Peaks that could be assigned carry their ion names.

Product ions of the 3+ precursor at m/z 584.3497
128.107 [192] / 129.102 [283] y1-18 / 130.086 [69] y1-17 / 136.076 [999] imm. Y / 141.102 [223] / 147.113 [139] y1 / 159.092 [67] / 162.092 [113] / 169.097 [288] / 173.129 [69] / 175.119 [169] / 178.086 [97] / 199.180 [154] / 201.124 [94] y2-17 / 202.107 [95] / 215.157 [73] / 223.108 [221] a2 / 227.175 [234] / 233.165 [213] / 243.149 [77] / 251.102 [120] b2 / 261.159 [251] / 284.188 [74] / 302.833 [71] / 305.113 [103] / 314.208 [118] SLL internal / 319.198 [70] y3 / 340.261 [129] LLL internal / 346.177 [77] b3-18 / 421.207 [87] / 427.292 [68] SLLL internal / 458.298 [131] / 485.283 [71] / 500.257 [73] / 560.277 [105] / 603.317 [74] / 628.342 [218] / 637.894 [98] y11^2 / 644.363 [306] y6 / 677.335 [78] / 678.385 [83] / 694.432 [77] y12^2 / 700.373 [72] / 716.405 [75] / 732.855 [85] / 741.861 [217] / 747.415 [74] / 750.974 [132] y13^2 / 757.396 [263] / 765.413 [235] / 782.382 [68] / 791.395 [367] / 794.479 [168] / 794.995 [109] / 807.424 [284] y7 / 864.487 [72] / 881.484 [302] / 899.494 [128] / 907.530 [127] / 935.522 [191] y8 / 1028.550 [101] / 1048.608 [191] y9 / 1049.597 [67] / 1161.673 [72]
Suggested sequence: YSLLLLLKYPEVTAK (very high, 99%)
Elemental formula: C85H139N17O22; Error: -0.4 ppm; Matched intensity: 38%; Cleavages seen: 9 of 14; Order taken from the database: Y1-S2, P10-V12, T13-A14

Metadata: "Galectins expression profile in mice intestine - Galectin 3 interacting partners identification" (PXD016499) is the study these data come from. Organism of origin: Mus musculus. Conditions of this sample: strain: C57BL/6; material: jejunum enterocytes. The proteins were cleaved with trypsin. The method of fragmentation was HCD.